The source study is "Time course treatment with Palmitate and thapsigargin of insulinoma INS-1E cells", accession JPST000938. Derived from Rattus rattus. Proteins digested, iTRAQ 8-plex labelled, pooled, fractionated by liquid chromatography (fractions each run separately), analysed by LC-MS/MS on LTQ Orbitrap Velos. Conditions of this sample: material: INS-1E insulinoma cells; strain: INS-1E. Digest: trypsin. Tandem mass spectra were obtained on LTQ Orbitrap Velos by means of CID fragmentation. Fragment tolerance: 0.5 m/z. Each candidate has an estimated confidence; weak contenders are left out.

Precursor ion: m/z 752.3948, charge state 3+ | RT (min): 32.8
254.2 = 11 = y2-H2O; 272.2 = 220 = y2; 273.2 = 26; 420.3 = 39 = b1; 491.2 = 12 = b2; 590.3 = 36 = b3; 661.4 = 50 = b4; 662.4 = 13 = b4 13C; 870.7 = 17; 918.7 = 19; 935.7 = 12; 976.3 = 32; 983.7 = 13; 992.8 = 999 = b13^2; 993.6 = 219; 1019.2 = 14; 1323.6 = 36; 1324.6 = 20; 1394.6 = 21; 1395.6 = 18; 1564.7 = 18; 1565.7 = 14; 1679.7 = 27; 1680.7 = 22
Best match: (itraq8)-DAVAPGEYK(itraq8)AEEDPR
Estimated confidence: fairly confident, 90%
Elemental formula: C84[13C]14H155N25[15N]2O33 | Error: -2.9 ppm | Share of listed intensity explained: 72% | Cleavages seen: 5 of 14 | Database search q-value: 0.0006 | Source protein: Membrane-associated phosphatidylinositol transfer protein 1 (Pitpnm1, Q5U2N3) | Residues: 146-160 | Order taken from the database: P5-D13, P14-R15